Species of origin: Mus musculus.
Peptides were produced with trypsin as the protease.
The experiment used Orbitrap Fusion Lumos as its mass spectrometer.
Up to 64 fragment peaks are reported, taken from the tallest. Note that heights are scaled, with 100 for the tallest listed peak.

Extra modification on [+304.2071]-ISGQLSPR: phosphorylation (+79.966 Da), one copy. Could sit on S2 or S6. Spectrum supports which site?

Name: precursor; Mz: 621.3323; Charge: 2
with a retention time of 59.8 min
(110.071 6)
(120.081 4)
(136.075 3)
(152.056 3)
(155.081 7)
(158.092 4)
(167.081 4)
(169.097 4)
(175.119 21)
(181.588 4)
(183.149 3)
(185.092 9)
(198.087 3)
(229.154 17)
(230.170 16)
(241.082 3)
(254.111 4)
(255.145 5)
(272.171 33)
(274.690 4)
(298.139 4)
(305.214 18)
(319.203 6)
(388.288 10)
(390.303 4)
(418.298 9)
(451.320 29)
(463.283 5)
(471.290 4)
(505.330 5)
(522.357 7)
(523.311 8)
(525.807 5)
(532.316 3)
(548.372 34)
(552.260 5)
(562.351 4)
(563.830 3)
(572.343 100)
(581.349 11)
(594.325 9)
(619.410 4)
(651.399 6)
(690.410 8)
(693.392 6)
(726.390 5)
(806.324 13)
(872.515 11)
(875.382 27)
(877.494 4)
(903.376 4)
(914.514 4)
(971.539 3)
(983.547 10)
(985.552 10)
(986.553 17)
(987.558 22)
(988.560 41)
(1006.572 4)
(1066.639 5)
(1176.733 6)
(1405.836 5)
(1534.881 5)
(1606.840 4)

The modification is placed on S6, which gives [+304.2071]-ISGQLS[+79.9663]PR. The site that agrees with b2 at 505.330, b3 at 562.351 and b4 at 690.410 is S6 and not S2.

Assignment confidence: high
Peak annotations:
  158.092 y1-NH3
  175.119 y1
  255.145 y2-NH3
  272.171 y2
  305.214 tag ion
  390.303 a1
  418.298 b1
  505.330 b2
  562.351 b3
  572.343 prec-H3PO4^2+
  690.410 b4
  726.390 y7-H3PO4
  872.515 b6-H3PO4